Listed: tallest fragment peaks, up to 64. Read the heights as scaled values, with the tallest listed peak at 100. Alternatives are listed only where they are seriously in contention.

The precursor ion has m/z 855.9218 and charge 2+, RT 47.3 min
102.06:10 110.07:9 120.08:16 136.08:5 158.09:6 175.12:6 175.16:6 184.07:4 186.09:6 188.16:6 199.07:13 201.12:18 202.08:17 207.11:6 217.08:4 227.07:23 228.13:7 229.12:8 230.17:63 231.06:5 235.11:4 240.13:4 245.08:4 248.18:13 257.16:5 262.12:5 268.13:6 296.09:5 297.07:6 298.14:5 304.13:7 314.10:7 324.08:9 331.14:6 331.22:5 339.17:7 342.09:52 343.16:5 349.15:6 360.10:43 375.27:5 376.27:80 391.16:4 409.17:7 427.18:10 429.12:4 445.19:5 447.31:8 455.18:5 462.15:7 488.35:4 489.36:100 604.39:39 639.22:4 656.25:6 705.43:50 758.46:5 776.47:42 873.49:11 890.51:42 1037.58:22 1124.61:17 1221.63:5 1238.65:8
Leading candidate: EDDLNSFNATDLK[+229.1629] - very strong, 99%
Mods: a TMT 6/10/11-plex tag on K13; Calculated mass: 1709.8311 Da; Share of listed intensity explained: 81%; Bond coverage: 11 of 12; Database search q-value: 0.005; Protein: Leukotriene A-4 hydrolase (LTA4H, P09960); Protein's organism: Homo sapiens; Residues the ladder does not order: E1-D2
Fragment assignments: [(376.27, "y1"), (489.36, "y2"), (604.39, "y3"), (705.43, "y4"), (776.47, "y5"), (890.51, "y6"), (1037.58, "y7"), (1124.61, "y8"), (1238.65, "y9"), (245.08, "b2"), (360.10, "b3"), (758.46, "y5-H2O"), (873.49, "y6-NH3"), (1221.63, "y9-NH3"), (227.07, "b2-H2O"), (342.09, "b3-H2O"), (455.18, "b4-H2O"), (656.25, "b6-H2O"), (102.06, "a1"), (217.08, "a2"), (158.09, "int. NA-CO"), (184.07, "int. NS-H2O"), (186.09, "int. NA"), (201.12, "int. DL-CO"), (202.08, "int. NS"), (207.11, "int. SF-CO"), (228.13, "int. LN"), (229.12, "int. DL"), (231.06, "int. DD"), (235.11, "int. SF"), (262.12, "int. FN"), (331.14, "int. NSF-H2O"), (343.16, "int. DLN"), (349.15, "int. NSF"), (120.08, "imm. F"), (230.17, "whole tag")]

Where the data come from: Sampled organism(s): Homo sapiens. Recorded for this sample: strain: A549; material: cells; time: 3 days after transfection; medium: DMEM with 10% fetal calf serum; mixed conditions: siControl and siKMT9alpha knock-down, 4 replicates each. The peptides result from digestion with trypsin. Setup: Q Exactive, HCD.